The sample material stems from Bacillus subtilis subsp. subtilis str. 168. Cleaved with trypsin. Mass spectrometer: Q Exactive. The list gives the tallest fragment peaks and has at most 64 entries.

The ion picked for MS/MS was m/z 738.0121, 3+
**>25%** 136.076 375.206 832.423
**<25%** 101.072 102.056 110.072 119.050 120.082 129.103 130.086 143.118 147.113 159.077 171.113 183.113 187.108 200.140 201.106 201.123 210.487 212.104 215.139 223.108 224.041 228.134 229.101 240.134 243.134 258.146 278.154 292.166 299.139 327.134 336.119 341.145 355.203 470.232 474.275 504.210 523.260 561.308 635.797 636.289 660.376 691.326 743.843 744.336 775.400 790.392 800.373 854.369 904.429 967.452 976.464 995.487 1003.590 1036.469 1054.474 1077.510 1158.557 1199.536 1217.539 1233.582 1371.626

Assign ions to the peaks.
147.11 (y1); 278.15 (y2); 375.21 (y3); 474.28 (y4); 561.31 (y5); 660.38 (y6); 775.40 (y7); 832.42 (y8); 995.49 (y9); 1158.56 (y10); 171.11 (b2); 523.26 (b6); 854.37 (b9); 967.45 (b10); 1054.47 (b11); 1217.54 (b12); 129.10 (y1-H2O); 130.09 (y1-NH3); 1036.47 (b11-H2O); 1199.54 (b12-H2O); 143.12 (a2); 159.08 (int TG); 183.11 (int LS-H2O); 187.11 (int VS); 201.11 (int PM-CO); 201.12 (int LS); 215.14 (int LT); 229.10 (int PM); 299.14 (int YY-CO); 327.13 (int YY); 336.12 (int YGD); 102.06 (imm(E)); 110.07 (imm(H)); 136.08 (imm(Y))

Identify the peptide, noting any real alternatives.
GLTGGHSEDLSYYGDVSVPMK, secure

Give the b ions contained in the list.
b2, b6, b9, b10, b11 and b12.

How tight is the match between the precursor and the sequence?
From the calculated m/z, 738.0124, an error of -0.4 ppm follows.

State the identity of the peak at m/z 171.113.
For m/z 171.113, the assignment is b2: the first 2 residues (GL), charge 1+.

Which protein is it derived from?
Putative amidohydrolase YtcJ (ytcJ, O34355), residues 218 to 238.